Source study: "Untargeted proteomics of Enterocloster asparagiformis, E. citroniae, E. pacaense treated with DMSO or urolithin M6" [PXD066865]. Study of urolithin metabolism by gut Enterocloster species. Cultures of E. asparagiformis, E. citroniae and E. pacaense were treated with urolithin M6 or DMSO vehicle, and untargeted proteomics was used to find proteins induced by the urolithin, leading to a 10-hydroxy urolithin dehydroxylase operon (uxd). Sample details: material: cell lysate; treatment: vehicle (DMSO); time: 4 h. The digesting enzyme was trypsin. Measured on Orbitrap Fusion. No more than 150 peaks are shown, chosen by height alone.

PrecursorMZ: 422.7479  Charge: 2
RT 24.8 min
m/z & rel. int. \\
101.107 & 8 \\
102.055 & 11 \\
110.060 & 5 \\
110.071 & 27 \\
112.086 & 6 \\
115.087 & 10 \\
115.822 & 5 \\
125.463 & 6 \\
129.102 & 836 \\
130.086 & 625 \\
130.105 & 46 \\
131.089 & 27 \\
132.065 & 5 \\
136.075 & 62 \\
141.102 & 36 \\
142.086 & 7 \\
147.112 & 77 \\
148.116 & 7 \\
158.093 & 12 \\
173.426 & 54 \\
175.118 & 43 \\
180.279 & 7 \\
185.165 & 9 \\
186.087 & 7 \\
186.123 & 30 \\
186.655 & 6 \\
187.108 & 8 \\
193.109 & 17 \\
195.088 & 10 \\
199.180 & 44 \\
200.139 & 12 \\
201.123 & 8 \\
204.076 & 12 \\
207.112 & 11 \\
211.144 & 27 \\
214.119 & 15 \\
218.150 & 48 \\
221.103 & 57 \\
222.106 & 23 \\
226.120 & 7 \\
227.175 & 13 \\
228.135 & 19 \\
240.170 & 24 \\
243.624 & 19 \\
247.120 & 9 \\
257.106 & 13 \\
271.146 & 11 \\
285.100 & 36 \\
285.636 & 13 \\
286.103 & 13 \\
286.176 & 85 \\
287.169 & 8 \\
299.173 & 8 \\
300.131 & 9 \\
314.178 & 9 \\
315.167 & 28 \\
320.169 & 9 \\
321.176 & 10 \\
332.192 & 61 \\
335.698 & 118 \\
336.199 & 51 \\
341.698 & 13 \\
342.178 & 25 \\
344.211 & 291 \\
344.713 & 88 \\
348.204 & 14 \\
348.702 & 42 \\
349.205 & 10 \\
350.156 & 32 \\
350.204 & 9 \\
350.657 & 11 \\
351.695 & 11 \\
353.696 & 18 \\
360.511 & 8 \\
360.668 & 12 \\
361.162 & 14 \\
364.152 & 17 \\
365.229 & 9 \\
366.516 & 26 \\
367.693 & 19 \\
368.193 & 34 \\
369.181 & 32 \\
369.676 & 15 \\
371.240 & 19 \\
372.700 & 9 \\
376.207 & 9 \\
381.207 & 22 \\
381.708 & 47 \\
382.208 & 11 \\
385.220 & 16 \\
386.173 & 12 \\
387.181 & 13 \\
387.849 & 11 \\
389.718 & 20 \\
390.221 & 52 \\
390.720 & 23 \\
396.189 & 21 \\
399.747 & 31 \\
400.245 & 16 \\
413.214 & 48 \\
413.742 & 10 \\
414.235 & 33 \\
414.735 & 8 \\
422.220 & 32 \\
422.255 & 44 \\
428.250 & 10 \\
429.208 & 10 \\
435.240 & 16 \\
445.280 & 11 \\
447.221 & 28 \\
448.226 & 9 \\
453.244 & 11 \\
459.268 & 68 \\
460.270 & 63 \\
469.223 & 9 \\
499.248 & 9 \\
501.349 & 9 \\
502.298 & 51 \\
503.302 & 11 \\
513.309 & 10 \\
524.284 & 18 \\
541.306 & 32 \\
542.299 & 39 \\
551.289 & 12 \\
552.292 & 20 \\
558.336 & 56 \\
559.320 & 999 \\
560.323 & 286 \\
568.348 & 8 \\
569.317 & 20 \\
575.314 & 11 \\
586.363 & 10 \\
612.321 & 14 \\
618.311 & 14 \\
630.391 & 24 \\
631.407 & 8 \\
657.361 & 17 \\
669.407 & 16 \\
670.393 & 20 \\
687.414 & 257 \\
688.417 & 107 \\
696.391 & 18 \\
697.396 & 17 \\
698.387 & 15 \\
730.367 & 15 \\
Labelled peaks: none
Top hit: no reliable match
Measured neutral mass: 843.481 Da